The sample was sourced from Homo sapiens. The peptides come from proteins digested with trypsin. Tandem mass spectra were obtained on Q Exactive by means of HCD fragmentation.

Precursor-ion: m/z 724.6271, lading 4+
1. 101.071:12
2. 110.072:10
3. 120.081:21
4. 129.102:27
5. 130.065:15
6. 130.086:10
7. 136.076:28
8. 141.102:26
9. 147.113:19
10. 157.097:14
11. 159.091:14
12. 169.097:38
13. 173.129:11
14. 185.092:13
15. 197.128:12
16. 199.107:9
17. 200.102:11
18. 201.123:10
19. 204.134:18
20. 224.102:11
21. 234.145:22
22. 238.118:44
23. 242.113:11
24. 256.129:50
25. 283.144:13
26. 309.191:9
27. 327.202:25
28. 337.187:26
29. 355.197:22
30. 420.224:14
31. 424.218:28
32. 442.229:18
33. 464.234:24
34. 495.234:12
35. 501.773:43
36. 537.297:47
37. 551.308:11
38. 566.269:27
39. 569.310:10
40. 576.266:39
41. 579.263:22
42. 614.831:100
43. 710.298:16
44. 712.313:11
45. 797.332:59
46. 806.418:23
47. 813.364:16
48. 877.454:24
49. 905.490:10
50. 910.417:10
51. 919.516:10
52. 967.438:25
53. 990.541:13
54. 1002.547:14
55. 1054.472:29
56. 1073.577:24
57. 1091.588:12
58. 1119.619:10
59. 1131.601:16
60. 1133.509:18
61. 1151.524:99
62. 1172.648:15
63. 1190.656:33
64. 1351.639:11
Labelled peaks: H immonium at 110.072, y1-H2O at 129.102, y1-NH3 at 130.086, Y immonium at 136.076, a2 at 141.102, y1 at 147.113, internal-PS-CO at 157.097, b2 at 169.097, internal-TV-CO at 173.129, internal-PS at 185.092, internal-VP at 197.128, internal-PT at 199.107, internal-TV at 201.123, internal-PSG-H2O at 224.102, y2 at 234.145, internal-PAS-H2O at 238.118, internal-PSG at 242.113, internal-PAS at 256.129, internal-VPAS at 355.197, internal-PASVS at 442.229, y4 at 464.234, internal-PPHY at 495.234, b10-H2O²⁺ at 537.297, b5 at 566.269, y11²⁺ at 576.266, y5 at 579.263, y6 at 710.298, y7 at 797.332, b8 at 877.454, y8 at 910.417, y9 at 967.438, b9 at 990.541, y10 at 1054.472, b10-H2O at 1073.577, b10 at 1091.588, y11-H2O at 1133.509, y11 at 1151.524, b11-H2O at 1172.648, b11 at 1190.656, y13 at 1351.639
Call: APPHYPTLLTVPASVSLPSGISMDTESK (prob. 99%)
Mods: none
Formula: C129H207N31O42S
Precursor mass error: +2.0 ppm
Share of listed intensity explained: 67%
Taxon: Homo sapiens
Precursor neutral mass: 2894.479 Da
Residues whose order the peaks leave open: A1-P2, P3-Y5, P6-L8, P12-V15, S16-L17, T25-E26